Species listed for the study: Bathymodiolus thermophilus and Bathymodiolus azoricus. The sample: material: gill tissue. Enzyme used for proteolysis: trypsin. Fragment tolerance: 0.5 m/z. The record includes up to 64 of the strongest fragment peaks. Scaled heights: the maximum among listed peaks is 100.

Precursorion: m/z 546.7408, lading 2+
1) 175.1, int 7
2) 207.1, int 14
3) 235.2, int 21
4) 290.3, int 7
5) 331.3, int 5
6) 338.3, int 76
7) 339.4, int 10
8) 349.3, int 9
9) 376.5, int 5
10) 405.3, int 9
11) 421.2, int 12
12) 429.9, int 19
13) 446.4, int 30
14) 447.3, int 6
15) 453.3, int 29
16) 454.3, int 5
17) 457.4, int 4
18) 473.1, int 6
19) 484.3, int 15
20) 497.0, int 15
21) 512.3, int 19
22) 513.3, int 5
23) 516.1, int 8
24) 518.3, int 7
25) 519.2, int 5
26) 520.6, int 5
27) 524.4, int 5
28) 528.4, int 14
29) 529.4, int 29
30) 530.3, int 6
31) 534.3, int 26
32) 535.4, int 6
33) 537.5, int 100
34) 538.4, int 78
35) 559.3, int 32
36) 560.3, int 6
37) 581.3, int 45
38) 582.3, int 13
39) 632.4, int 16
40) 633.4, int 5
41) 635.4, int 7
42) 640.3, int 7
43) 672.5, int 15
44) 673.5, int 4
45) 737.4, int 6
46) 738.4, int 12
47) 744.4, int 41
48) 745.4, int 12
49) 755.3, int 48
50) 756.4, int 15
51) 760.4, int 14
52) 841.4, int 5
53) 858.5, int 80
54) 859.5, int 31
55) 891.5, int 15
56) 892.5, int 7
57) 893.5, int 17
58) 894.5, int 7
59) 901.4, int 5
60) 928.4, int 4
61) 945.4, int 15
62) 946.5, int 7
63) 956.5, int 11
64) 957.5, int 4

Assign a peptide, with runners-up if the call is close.
FSNYQDYR (prob. 99%)

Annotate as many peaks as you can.
y1 175.1, a2 207.1, b2 235.2, b3-H2O 331.3, y2 338.3, b3 349.3, y6++ 429.9, y3 453.3, y3 isotope 454.3, b4 512.3, b4 isotope 513.3, p-H2O++ 537.5, y4 581.3, y4 isotope 582.3, b5 640.3, b6-H2O 737.4, b6-NH3 738.4, y5 744.4, y5 isotope 745.4, b6 755.3, b6 isotope 756.4, y6-NH3 841.4, y6 858.5, y6 isotope 859.5, b7-NH3 901.4, y7-NH3 928.4, y7 945.4, y7 isotope 946.5